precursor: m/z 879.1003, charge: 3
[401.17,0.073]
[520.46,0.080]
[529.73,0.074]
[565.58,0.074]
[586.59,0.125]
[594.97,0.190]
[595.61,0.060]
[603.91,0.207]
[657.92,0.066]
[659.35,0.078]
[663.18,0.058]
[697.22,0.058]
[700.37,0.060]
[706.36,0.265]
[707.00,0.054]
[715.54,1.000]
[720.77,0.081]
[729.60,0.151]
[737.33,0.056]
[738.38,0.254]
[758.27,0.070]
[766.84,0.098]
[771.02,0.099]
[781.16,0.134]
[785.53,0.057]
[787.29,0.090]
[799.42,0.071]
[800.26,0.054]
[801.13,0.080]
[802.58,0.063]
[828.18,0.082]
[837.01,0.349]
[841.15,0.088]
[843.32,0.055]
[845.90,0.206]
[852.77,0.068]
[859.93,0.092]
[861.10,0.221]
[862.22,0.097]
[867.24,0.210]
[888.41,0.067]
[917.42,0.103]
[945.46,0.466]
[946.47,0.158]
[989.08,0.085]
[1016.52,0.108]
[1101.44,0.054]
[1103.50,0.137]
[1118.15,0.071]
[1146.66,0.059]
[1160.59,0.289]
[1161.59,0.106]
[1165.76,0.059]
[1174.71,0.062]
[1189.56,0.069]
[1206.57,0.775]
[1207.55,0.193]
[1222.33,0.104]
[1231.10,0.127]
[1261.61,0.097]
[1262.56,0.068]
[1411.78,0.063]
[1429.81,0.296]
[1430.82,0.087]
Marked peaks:
| m/z | ion |
|---|---|
| 659.35 | y5 |
| 787.29 | y6 |
| 888.41 | y7 |
| 945.46 | y8 |
| 1016.52 | y9 |
| 1103.50 | y10 |
| 1160.59 | y11 |
| 1261.61 | y12 |
| 1429.81 | y14 |
| 715.54 | y14^2 |
| 781.16 | y15^2 |
| 859.93 | y17^2 |
| 1146.66 | y20^2 |
| 841.15 | y22^3 |
| 1206.57 | b9 |
| 603.91 | b9^2 |
| 738.38 | b12^2 |
| 766.84 | b13^2 |
| 845.90 | b15^2 |
| 989.08 | b18^2 |
| 1118.15 | b20^2 |
| 1174.71 | b21^2 |
| 1231.10 | b22^2 |
| 657.92 | y13-18^2 |
| 1411.78 | y14-18 |
| 706.36 | y14-18^2 |
| 1189.56 | b9-17 |
| 837.01 | b15-18^2 |
| 917.42 | b6 or y18^2 |
| 946.47 | y8+i |
| 1161.59 | y11+i |
| 1207.55 | b9+i |
| 1262.56 | y12+i |
| 1430.82 | y14+i |
ID: NNDK(+229.16)TDTGMPATGSAGTQEELLR
Match probability: 99%
Chemical formula: C104[13C]4H180N31[15N]O42S; Monoisotopic mass: 2634.2758 Da; Precursor error: +1.2 ppm; Intensity explained: 71%; Order taken from the database: N2-D3, K4-D6, T7-G8, P10-A11

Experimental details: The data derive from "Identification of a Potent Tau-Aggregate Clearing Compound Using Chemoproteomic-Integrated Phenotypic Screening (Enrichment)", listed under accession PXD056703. In terms of species, the sample is from Homo sapiens. The sample: strain: SH-SY5Y; material: cell lysate; extract: streptavidin enrichment of probe-labelled proteins. The proteins were cleaved with trypsin. Mass spectrometer Orbitrap Fusion Lumos, fragmentation CID. Low-resolution MS/MS; allow 0.5 m/z on fragment masses.